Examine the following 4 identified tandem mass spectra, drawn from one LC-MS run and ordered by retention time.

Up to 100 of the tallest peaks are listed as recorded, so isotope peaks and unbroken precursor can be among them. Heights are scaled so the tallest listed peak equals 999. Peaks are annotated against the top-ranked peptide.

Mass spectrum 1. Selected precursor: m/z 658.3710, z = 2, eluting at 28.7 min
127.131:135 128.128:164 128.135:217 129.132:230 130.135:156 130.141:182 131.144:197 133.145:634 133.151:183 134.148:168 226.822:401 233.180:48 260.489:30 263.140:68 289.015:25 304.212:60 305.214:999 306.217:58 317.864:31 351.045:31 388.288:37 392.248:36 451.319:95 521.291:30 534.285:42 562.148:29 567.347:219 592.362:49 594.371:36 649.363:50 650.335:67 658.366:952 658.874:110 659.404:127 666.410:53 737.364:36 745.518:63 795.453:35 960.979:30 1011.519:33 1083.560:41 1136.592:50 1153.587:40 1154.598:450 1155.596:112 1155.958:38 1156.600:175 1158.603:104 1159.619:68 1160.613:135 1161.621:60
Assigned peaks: 451.319 -> y1 +K[TMTpro], 795.453 -> y5, 392.248 -> b1 +[TMTpro]-S, 521.291 -> b2 +E, 649.363 -> prec-H2O²⁺, 305.214 -> cleaved tag, 127.131 -> reporter, 128.128 -> reporter, 128.135 -> reporter, 129.132 -> reporter, 130.135 -> reporter, 130.141 -> reporter, 131.144 -> reporter, 133.145 -> reporter, 133.151 -> reporter, 134.148 -> reporter, 306.217 -> cleaved tag 13C
Peptide matches:
1. [TMTpro]-SEGTADK[TMTpro]: 0.85
2. other: 0.15
Precursor mass error: -0.1 ppm

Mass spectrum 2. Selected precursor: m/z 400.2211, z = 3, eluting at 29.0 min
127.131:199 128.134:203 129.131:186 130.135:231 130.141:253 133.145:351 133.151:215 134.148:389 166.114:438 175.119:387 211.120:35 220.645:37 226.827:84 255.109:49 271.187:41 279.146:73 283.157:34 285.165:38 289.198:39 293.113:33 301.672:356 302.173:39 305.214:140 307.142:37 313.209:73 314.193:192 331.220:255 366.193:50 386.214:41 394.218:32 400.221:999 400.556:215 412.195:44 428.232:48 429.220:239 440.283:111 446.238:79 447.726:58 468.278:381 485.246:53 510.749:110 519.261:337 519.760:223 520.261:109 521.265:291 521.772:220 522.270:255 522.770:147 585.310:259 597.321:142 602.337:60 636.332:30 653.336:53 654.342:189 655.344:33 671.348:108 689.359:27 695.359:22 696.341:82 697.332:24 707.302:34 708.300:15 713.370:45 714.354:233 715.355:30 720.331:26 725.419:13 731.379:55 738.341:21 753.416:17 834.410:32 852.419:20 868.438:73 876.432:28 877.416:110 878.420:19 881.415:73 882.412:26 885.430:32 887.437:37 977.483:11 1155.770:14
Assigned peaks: 175.119 -> y1 +R, 331.220 -> y2 +R, 166.114 -> y2²⁺, 602.337 -> y5 +GVD, 301.672 -> y5²⁺, 731.379 -> y6 +E, 366.193 -> y6²⁺, 468.278 -> b1 +[TMTpro]-Y, 597.321 -> b2 +E, 654.342 -> b3 +G, 753.416 -> b4 +V, 868.438 -> b5 +D, 313.209 -> y2-H2O, 314.193 -> y2-NH3, 428.232 -> y3-H2O, 429.220 -> y3-NH3, 585.310 -> y5-NH3, 713.370 -> y6-H2O, 714.354 -> y6-NH3, 636.332 -> b3-H2O, 440.283 -> a1, 725.419 -> a4, 394.218 -> prec-H2O³⁺, 400.221 -> prec³⁺, 305.214 -> cleaved tag, 127.131 -> reporter, 128.134 -> reporter, 129.131 -> reporter, 130.135 -> reporter, 130.141 -> reporter, 133.145 -> reporter, 133.151 -> reporter, 134.148 -> reporter, 302.173 -> y5²⁺ 13C, 400.556 -> prec³⁺ 13C, 655.344 -> b3 13C, 715.355 -> y6-NH3 13C
Peptide matches:
1. [TMTpro]-YEGVDRR: 0.99
Precursor mass error: -1.0 ppm

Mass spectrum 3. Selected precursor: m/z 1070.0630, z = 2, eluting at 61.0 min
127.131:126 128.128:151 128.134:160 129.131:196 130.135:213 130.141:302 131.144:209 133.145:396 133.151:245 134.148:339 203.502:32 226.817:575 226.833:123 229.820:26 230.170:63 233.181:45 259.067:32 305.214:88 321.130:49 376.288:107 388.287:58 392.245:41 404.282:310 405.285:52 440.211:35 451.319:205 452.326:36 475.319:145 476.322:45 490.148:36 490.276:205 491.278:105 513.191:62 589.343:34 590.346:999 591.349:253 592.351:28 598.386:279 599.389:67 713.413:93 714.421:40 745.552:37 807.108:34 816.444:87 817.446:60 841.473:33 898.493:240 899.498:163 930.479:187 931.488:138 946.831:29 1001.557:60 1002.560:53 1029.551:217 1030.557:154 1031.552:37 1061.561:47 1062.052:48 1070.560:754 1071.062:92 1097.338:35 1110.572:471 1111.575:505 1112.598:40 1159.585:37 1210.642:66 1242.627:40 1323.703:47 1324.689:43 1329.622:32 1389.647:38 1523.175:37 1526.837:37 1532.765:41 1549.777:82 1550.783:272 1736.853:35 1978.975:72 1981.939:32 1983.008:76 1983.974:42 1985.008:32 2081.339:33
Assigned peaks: 451.319 -> y1 +K[TMTpro], 598.386 -> y2 +F, 713.413 -> y3 +D, 841.473 -> y4 +Q, 898.493 -> y5 +G, 1110.572 -> y7 +PD, 1549.777 -> y11, 404.282 -> b1 +[TMTpro]-V, 475.319 -> b2 +A, 590.346 -> b3 +D, 816.444 -> b5 +PE, 930.479 -> b6 +N, 1029.551 -> b7 +V, 1532.765 -> y11-NH3, 376.288 -> a1, 1001.557 -> a7, 440.211 -> internal PENV, 513.191 -> internal PDGQD, 305.214 -> cleaved tag, 127.131 -> reporter, 128.128 -> reporter, 128.134 -> reporter, 129.131 -> reporter, 130.135 -> reporter, 130.141 -> reporter, 131.144 -> reporter, 133.145 -> reporter, 133.151 -> reporter, 134.148 -> reporter, 405.285 -> b1 13C, 452.326 -> y1 13C, 476.322 -> b2 13C, 591.349 -> b3 13C, 592.351 -> b3 13C2, 599.389 -> y2 13C, 714.421 -> y3 13C, 817.446 -> b5 13C, 899.498 -> y5 13C, 931.488 -> b6 13C, 1002.560 -> a7 13C, 1030.557 -> b7 13C, 1031.552 -> b7 13C2, 1111.575 -> y7 13C
Peptide matches:
1. [TMTpro]-VADPENVPDGQDFK[TMTpro]: 0.99
Precursor mass error: -1.2 ppm

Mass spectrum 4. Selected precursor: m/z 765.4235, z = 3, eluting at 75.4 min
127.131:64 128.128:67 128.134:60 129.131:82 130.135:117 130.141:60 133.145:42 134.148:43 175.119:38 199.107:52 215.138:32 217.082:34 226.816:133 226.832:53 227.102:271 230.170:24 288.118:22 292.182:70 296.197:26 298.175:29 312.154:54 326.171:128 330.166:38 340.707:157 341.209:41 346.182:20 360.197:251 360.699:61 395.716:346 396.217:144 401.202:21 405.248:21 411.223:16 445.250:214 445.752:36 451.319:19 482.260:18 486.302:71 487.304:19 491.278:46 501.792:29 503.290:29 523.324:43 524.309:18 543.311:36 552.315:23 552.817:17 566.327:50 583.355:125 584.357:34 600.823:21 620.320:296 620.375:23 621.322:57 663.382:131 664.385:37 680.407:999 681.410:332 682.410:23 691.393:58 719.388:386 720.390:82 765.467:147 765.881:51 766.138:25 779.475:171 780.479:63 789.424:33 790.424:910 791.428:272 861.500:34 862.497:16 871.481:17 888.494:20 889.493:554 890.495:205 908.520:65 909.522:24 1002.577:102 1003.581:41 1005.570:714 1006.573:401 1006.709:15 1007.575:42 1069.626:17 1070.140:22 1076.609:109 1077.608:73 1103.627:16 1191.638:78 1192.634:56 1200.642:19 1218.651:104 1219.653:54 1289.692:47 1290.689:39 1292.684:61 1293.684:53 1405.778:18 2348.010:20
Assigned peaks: 175.119 -> y1 +R, 486.302 -> y4 +PIT, 583.355 -> y5 +P, 292.182 -> y5²⁺, 680.407 -> y6 +P, 340.707 -> y6²⁺, 779.475 -> y7 +V, 908.520 -> y8 +E, 1005.570 -> y9 +P, 503.290 -> y9²⁺, 1076.609 -> y10 +A, 1191.638 -> y11 +D, 1292.684 -> y12 +T, 1405.778 -> y13 +L, 491.278 -> b2 +[TMTpro]-GE, 620.320 -> b3 +E, 719.388 -> b4 +V, 790.424 -> b5 +A, 889.493 -> b6 +V, 1002.577 -> b7 +L, 1103.627 -> b8 +T, 1218.651 -> b9 +D, 1289.692 -> b10 +A, 566.327 -> y5-NH3, 663.382 -> y6-NH3, 871.481 -> b6-H2O, 1200.642 -> b9-H2O, 691.393 -> a4, 861.500 -> a6, 199.107 -> internal PE-CO, 215.138 -> internal LT, 217.082 -> internal TD, 227.102 -> internal PE, 288.118 -> internal TDA, 312.154 -> internal LTD-H2O, 326.171 -> internal PEV, 330.166 -> internal LTD, 401.202 -> internal LTDA, 405.248 -> internal PPPI, 127.131 -> reporter, 128.128 -> reporter, 128.134 -> reporter, 129.131 -> reporter, 130.135 -> reporter, 130.141 -> reporter, 133.145 -> reporter, 134.148 -> reporter, 341.209 -> y6²⁺ 13C, 487.304 -> y4 13C, 584.357 -> y5 13C, 621.322 -> b3 13C, 664.385 -> y6-NH3 13C, 681.410 -> y6 13C, 682.410 -> y6 13C2, 720.390 -> b4 13C, 780.479 -> y7 13C, 791.428 -> b5 13C, 862.497 -> a6 13C, 890.495 -> b6 13C, 909.522 -> y8 13C, 1003.581 -> b7 13C, 1006.573 -> y9 13C, 1007.575 -> y9 13C2, 1077.608 -> y10 13C, 1192.634 -> y11 13C, 1219.653 -> b9 13C, 1290.689 -> b10 13C, 1293.684 -> y12 13C
Peptide matches:
1. [TMTpro]-GEEVAVLTDAPEVPPPITR: 0.99
Precursor mass error: -0.2 ppm

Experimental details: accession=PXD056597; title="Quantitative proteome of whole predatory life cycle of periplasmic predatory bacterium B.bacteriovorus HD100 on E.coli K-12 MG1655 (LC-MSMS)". Taxon: Bdellovibrio bacteriovorus HD100. Conditions of this sample: strain: HD100 and K-12 MG1655; material: cell pellet; genotype: wild type; medium: Ca/HEPES buffer. Protease for the digest: trypsin. Recorded on Orbitrap Fusion Lumos.